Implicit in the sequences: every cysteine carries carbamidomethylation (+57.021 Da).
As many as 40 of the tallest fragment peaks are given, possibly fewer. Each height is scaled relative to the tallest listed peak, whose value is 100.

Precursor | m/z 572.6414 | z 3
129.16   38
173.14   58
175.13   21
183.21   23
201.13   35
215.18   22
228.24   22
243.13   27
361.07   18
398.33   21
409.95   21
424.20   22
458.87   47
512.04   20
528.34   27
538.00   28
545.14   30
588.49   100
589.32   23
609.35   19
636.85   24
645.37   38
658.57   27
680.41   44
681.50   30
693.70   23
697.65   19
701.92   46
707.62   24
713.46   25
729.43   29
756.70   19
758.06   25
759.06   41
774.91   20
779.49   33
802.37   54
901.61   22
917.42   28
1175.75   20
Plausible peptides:
  LSLNITSAHVATFGER | 99%
Precursor mass error: +1.2 ppm
Matched intensity: 47%
Backbone bonds with an ion: 12 of 15
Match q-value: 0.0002
Neutral mass: 1714.902 Da
Residues whose order the peaks leave open: N4-I5, T12-F13, G14-E15
Fragment ions: {"a2": 173.14, "y1": 175.13, "b2-H2O": 183.21, "b2": 201.13, "y3": 361.07, "y8²⁺": 458.87, "y10²⁺": 538.00, "y11²⁺": 588.49, "y5": 609.35, "y6": 680.41, "y13²⁺": 701.92, "b7": 729.43, "y7": 779.49, "y15²⁺": 802.37, "y11": 1175.75}

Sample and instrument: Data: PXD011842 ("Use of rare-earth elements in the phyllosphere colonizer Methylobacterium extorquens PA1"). The sample analysed here came from Methylorubrum extorquens PA1. Conditions of this sample: strain: PA1; material: bacterial cells. Protease for the digest: trypsin. Spectra from Orbitrap Fusion, fragmentation method HCD. Fragment tolerance: 0.5 m/z.